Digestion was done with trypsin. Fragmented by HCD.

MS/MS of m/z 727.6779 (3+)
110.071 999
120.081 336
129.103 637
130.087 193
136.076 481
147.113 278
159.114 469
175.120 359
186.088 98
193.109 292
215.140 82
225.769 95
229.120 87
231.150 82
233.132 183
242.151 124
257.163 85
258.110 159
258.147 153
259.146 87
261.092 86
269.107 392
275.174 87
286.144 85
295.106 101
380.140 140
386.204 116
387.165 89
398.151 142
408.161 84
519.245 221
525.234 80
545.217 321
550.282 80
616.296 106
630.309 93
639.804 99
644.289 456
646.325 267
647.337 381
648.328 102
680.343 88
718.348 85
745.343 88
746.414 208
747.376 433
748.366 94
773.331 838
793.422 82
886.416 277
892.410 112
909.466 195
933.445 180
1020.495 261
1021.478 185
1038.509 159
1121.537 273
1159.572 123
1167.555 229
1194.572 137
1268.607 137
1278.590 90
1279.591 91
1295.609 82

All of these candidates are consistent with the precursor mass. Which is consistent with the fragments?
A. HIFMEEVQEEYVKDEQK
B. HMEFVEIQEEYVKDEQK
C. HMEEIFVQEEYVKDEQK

It is B, HMEFVEIQEEYVKDEQK. b and y ions matched: 11 for A, 16 for B and 12 for C.

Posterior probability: 0.99
Interpreted peaks:
- 110.07: Imm-H
- 120.08: Imm-F
- 129.10: y1-H2O
- 130.09: y1-NH3
- 136.08: Imm-Y
- 147.11: y1
- 229.12: int. VE
- 242.15: int. IQ
- 257.16: y2-H2O
- 258.11: int. QE
- 258.15: y2-NH3
- 261.09: int. ME
- 269.11: b2
- 275.17: y2
- 380.14: b3-H2O
- 386.20: y3-H2O
- 387.17: b6²⁺
- 398.15: b3
- 408.16: int. MEF
- 519.25: y4
- 545.22: b4
- 616.30: a5
- 630.31: y5-NH3
- 639.80: y10-NH3²⁺
- 644.29: b5
- 647.34: y5
- 746.41: y6
- 773.33: b6
- 886.42: b7
- 909.47: y7
- 1020.50: y8-H2O
- 1021.48: y8-NH3
- 1038.51: y8
- 1167.56: y9
- 1278.59: y10-NH3
- 1279.59: y10-NH3+i
- 1295.61: y10